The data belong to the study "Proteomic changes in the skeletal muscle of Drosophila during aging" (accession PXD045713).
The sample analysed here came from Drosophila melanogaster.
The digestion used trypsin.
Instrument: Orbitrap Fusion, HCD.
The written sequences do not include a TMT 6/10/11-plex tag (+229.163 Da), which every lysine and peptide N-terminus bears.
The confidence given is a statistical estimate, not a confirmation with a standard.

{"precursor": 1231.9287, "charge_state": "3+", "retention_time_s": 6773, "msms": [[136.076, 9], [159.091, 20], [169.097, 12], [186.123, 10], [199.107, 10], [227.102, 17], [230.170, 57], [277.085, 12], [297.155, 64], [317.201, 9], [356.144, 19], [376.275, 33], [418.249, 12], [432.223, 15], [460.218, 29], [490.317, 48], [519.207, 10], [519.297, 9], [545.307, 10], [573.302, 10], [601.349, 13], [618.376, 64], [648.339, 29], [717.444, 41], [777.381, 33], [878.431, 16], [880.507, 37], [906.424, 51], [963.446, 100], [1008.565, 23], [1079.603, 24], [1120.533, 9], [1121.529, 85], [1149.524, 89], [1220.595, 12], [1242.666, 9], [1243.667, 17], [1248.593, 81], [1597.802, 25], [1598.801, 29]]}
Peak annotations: 376.275 -> y1 | 490.317 -> y2 | 618.376 -> y3 | 717.444 -> y4 | 880.507 -> y5 | 1008.565 -> y6 | 1079.603 -> y7 | 1242.666 -> y8 | 1597.802 -> y11 | 317.201 -> b1 | 418.249 -> b2 | 519.297 -> b3 | 648.339 -> b4 | 777.381 -> b5 | 906.424 -> b6 | 963.446 -> b7 | 1149.524 -> b8 | 1248.593 -> b9 | 601.349 -> y3-NH3 | 878.431 -> a6 | 1121.529 -> a8 | 1220.595 -> a9 | 169.097 -> int PA | 199.107 -> int EP-CO | 227.102 -> int EP | 277.085 -> int M(ox)E | 297.155 -> int PAQ | 356.144 -> int EPE | 460.218 -> int PAQY | 519.207 -> int PEEY | 573.302 -> int PAQYL | 136.076 -> imm Y | 159.091 -> imm W | 230.170 -> intact tag | 1598.801 -> y11 M+1
Ranked matches:
1. STTEEEGWVPAQYLM(ox)EPEEYAQYVQNK, 0.99
Modified residues: oxidation on M15
Formula: C159[13C]8H247N35[15N]2O55S
Precursor mass error: +1.2 ppm
Bond coverage: 18 of 26
Protein: Titin (sls, Q9I7U4)
Location: 16452-16478
Organism: Drosophila melanogaster